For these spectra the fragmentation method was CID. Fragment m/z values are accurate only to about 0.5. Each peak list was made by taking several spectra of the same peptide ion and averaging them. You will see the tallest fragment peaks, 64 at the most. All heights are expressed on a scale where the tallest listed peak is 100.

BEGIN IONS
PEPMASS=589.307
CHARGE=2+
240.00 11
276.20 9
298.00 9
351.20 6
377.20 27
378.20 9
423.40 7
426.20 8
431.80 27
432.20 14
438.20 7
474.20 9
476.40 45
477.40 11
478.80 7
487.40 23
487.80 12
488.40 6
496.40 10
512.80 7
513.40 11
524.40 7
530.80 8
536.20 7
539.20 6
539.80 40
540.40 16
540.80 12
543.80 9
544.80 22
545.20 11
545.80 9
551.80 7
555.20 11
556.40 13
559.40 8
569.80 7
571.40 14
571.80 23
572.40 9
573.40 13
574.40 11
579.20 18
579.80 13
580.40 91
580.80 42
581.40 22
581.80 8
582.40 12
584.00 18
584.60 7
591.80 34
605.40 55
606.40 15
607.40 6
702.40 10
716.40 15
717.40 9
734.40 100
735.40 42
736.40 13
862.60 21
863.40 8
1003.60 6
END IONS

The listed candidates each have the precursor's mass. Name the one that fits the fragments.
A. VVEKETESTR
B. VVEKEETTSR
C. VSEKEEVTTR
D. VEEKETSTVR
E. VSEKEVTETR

C, peptide VSEKEEVTTR.

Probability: 0.99
Annotated peaks:
276.20,y2
377.20,y3
378.20,y3 isotope
426.20,b4-H2O
431.80,y7++
476.40,y4
477.40,y4 isotope
496.40,y8++
530.80,y9-H2O++
539.80,y9++
555.20,b5-H2O
556.40,b5-NH3
573.40,b5
580.40,p-H2O++
605.40,y5
606.40,y5 isotope
702.40,b6
716.40,y6-H2O
717.40,y6-H2O isotope
734.40,y6
735.40,y6 isotope
862.60,y7
863.40,y7 isotope
1003.60,b9